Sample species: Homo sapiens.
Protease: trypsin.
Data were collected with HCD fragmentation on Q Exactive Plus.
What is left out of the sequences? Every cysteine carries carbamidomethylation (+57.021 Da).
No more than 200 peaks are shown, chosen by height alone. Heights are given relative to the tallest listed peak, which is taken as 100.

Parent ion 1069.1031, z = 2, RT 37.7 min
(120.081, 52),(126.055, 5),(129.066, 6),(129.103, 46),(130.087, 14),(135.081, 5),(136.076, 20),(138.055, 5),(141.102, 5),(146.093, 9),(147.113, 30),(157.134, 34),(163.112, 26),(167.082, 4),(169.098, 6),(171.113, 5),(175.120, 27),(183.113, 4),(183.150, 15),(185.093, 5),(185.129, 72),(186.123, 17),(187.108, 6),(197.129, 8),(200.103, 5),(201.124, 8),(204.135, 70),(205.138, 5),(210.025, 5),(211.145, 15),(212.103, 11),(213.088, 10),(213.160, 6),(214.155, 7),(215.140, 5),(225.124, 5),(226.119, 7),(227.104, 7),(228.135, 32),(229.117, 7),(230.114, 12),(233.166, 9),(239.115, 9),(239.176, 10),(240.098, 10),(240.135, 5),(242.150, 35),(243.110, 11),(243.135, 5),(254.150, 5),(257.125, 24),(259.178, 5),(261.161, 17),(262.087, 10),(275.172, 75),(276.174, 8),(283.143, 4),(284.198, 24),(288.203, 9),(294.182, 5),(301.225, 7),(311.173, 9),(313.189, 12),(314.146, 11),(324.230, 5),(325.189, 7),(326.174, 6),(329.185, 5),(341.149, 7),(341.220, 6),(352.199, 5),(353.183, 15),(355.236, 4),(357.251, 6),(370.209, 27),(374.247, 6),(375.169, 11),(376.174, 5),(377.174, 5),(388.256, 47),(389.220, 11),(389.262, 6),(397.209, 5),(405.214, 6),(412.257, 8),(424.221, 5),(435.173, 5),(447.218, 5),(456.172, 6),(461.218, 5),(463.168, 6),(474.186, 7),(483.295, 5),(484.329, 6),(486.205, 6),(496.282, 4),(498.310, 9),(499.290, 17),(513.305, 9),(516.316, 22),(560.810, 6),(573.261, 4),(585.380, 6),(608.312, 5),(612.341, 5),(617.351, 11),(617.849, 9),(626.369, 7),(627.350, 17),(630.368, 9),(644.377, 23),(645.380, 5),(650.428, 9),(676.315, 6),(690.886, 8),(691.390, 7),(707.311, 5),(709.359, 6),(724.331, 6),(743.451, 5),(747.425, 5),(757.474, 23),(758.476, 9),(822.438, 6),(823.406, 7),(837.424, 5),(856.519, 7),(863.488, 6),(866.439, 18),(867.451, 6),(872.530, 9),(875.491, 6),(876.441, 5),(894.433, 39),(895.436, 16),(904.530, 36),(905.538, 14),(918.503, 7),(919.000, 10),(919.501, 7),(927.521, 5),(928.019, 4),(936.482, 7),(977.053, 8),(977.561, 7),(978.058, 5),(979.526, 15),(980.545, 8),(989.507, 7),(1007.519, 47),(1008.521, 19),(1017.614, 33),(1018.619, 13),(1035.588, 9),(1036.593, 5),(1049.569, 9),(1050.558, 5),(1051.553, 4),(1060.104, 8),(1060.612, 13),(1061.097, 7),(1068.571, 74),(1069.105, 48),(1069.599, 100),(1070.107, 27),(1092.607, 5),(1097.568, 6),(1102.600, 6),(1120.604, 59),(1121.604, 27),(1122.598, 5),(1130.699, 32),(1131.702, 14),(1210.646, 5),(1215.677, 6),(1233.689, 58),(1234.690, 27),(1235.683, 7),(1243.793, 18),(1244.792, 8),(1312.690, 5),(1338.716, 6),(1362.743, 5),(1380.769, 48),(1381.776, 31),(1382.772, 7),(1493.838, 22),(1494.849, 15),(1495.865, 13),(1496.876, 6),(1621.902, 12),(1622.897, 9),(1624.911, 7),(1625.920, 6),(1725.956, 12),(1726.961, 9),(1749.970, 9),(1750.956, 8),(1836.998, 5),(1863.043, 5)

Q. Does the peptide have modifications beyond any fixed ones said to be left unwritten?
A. Modifications to report: none.

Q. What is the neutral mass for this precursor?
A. 2136.192 Da. Working: subtract the proton mass 1.00728 from the m/z, then multiply by 2.

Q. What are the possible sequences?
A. ALVQTEDHLLLFLQQLAGK (confidence 99%)

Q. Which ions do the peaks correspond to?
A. 147.113 is y1; 204.135 is y2; 275.172 is y3; 388.256 is y4; 516.316 is y5; 644.377 is y6; 904.530 is y8; 1017.614 is y9; 1130.699 is y10; 1243.793 is y11; 1624.911 is y14; 1725.956 is y15; 863.488 is y15++; 927.521 is y16++; 977.053 is y17++; 185.129 is b2; 284.198 is b3; 412.257 is b4; 513.305 is b5; 894.433 is b8; 1007.519 is b9; 1120.604 is b10; 560.810 is b10++; 1233.689 is b11; 617.351 is b11++; 1380.769 is b12; 690.886 is b12++; 1493.838 is b13; 747.425 is b13++; 1621.902 is b14; 1749.970 is b15; 875.491 is b15++; 1863.043 is b16; 129.103 is y1-H2O; 130.087 is y1-NH3; 186.123 is y2-H2O; 187.108 is y2-NH3; 499.290 is y5-NH3; 627.350 is y6-NH3; 1836.998 is y16-NH3; 918.503 is y16-H2O++; 919.000 is y16-NH3++; 496.282 is b5-NH3; 989.507 is b9-H2O; 1102.600 is b10-H2O; 1215.677 is b11-H2O; 1362.743 is b12-H2O; 157.134 is a2; 866.439 is a8; 979.526 is a9; 1092.607 is a10; 1060.104 is prec-H2O++; 1069.105 is prec++; 129.066 is int. AG; 212.103 is int. QT-H2O; 213.160 is int. LV; 214.155 is int. LQ-CO; 228.135 is int. VQ; 230.114 is int. QT; 233.166 is int. LF-CO; 242.150 is int. LQ; 257.125 is int. QQ; 261.161 is int. LF; 311.173 is int. VQT-H2O; 313.189 is int. QLA; 329.185 is int. VQT; 341.220 is int. LVQ; 370.209 is int. LQQ; 374.247 is int. LLF; 389.220 is int. FLQ; 474.186 is int. QTED; 483.295 is int. LQQL; 120.081 is imm. F; 205.138 is y2 isotope; 276.174 is y3 isotope; 389.262 is y4 isotope; 617.849 is b11++ isotope; 645.380 is y6 isotope; 691.390 is b12++ isotope; 895.436 is b8 isotope; 905.538 is y8 isotope; 919.501 is y16-NH3++ isotope; 928.019 is y16++ isotope; 977.561 is y17++ isotope; 978.058 is y17++ 2nd isotope; 1008.521 is b9 isotope; 1018.619 is y9 isotope; 1060.612 is prec-H2O++ isotope; 1069.599 is prec++ isotope; 1070.107 is prec++ 2nd isotope; 1121.604 is b10 isotope; 1122.598 is b10 2nd isotope; 1131.702 is y10 isotope; 1234.690 is b11 isotope; 1235.683 is b11 2nd isotope; 1244.792 is y11 isotope; 1381.776 is b12 isotope; 1382.772 is b12 2nd isotope; 1494.849 is b13 isotope; 1495.865 is b13 2nd isotope; 1496.876 is b13 3rd isotope; 1622.897 is b14 isotope; 1625.920 is y14 isotope; 1726.961 is y15 isotope

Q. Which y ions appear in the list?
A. y1, y2, y3, y4, y5, y6, y8, y9, y10, y11, y14, y15, y16 and y17.

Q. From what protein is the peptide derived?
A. ER membrane protein complex subunit 1 (EMC1, Q8N766), residues 421 to 439.

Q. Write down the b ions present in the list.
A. b2, b3, b4, b5, b8, b9, b10, b11, b12, b13, b14, b15 and b16.